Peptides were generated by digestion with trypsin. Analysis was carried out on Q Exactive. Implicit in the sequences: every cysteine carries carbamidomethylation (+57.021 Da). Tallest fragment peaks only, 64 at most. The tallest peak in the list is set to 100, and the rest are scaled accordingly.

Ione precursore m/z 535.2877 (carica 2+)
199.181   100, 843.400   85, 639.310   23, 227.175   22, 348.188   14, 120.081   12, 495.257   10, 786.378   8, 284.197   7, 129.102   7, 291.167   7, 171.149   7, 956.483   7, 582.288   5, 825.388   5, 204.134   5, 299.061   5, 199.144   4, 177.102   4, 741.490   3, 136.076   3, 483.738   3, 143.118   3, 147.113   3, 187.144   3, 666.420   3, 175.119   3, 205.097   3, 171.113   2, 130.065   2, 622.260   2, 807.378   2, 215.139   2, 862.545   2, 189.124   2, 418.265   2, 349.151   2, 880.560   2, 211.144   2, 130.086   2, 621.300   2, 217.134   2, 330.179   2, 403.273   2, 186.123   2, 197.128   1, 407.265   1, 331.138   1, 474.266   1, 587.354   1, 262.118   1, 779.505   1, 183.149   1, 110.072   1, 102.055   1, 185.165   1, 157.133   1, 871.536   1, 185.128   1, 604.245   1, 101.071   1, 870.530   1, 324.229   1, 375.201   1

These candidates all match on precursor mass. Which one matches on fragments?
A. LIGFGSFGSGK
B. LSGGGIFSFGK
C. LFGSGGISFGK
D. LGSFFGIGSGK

Choice A (LIGFGSFGSGK).

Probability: 0.99
Labelled peaks:
* 147.11 = y1+
* 204.13 = y2+
* 291.17 = y3+
* 348.19 = y4+
* 495.26 = y5+
* 582.29 = y6+
* 639.31 = y7+
* 786.38 = y8+
* 843.40 = y9+
* 956.48 = y10+
* 227.18 = b2+
* 284.20 = b3+
* 129.10 = y1-H2O+
* 130.09 = y1-NH3+
* 186.12 = y2-H2O+
* 330.18 = y4-H2O+
* 621.30 = y7-H2O+
* 825.39 = y9-H2O+
* 199.18 = a2+
* 143.12 = internal IG-CO
* 171.11 = internal IG
* 177.10 = internal GF-CO
* 205.10 = internal GF
* 262.12 = internal GFG
* 349.15 = internal GFGS
* 375.20 = internal IGFG
* 120.08 = imm F